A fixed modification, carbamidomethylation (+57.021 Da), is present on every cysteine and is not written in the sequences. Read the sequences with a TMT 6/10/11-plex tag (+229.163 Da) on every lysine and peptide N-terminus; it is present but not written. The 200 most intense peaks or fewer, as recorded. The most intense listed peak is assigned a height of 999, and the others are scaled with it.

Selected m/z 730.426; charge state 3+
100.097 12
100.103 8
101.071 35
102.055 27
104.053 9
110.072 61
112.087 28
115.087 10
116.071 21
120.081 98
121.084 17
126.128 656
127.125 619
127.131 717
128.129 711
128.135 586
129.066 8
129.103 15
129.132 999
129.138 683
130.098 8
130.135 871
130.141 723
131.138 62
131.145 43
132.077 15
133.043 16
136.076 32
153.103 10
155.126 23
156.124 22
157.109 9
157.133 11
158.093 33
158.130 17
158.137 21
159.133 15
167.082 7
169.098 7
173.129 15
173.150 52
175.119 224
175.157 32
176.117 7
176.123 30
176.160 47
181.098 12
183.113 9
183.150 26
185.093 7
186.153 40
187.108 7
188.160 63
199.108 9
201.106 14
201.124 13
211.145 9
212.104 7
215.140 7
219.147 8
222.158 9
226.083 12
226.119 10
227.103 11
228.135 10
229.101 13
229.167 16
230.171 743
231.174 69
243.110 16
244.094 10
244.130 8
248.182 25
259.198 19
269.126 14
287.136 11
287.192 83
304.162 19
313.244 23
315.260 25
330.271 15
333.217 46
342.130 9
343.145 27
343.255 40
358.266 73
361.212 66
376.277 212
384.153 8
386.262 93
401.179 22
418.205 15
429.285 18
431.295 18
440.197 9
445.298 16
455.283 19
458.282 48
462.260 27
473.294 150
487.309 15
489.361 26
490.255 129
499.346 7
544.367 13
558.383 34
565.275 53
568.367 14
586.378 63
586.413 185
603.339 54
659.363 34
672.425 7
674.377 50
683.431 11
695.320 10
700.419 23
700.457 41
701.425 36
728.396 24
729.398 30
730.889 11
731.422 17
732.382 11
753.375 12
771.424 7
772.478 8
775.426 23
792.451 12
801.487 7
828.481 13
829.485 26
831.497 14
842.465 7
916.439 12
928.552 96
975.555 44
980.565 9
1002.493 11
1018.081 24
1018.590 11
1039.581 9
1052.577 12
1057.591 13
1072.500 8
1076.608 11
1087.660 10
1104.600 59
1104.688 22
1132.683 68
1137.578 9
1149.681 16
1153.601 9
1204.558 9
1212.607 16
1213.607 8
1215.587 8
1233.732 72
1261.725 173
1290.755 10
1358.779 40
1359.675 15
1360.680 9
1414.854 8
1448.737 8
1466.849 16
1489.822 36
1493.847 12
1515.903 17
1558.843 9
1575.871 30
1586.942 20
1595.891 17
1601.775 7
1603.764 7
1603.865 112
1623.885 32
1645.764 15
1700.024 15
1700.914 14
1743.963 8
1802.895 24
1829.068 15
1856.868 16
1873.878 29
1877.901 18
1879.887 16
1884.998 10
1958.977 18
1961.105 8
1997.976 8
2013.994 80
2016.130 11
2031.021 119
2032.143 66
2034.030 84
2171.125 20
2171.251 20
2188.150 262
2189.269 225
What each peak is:
y1 +K 376.277
y2 +I 489.361
y3 +P 586.413
y4 +N 700.457
y5 +M 831.497
y6 +P 928.552
y7 +E 1057.591
y8 +K 1414.854
y9 +T 1515.903
y10 +A 1586.942
y11 +I 1700.024
y12 +E 1829.068
b1 +M 361.212
b2 +E 490.255
b3 +I 603.339
b4 +A 674.377
b5 +T 775.426
b6 +K 1132.683
b7 +E 1261.725
b8 +P 1358.779
b9 +M 1489.822
b10 +N 1603.865
b11 +P 1700.914
y1-H2O 358.266
y4-NH3 683.431
y7-H2O 1039.581
a1 333.217
a2 462.260
a6 1104.688
a7 1233.732
a10 1575.871
precursor 2189.269
int PMN 343.145
int PMNP 440.197
immonium E 102.055
immonium M 104.053
tag ion 230.171
reporter ion 126.128
reporter ion 127.125
reporter ion 127.131
reporter ion 128.129
reporter ion 128.135
reporter ion 129.132
reporter ion 129.138
reporter ion 130.135
reporter ion 130.141
reporter ion 131.138
reporter ion 131.145
tag ion 13C 231.174
Top hit: MEIATKEPMNPIK
Conf.: 99%
Modifications: only the fixed ones
Elemental formula: C89[13C]12H172N19[15N]3O26S2
Theoretical neutral mass: 2188.2568 Da
Bond coverage: 12 of 12
Protein match: Inorganic pyrophosphatase 2, mitochondrial (PPA2, Q9H2U2)
Position in protein: 106-118
Organism: Homo sapiens
Measured neutral mass: 2188.256 Da
Stretches of unproven order: none

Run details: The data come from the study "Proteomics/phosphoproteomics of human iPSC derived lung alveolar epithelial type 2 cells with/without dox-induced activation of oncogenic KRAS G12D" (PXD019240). The sample was prepared from Homo sapiens. Sample conditions: strain: iPSC line with NKX2-1 GFP and SFTPC tdTomato reporters; material: iPSC-derived alveolar epithelial type 2 cells; genotype: doxycycline-inducible KRAS G12D in AAVS1; extract: whole proteome; tmt mix: doxycycline vs vehicle. The digesting enzyme was trypsin. Instrument for these spectra: Q Exactive HF-X. Processing: isotope clusters collapsed and converted to charge 1; other peaks left as measured.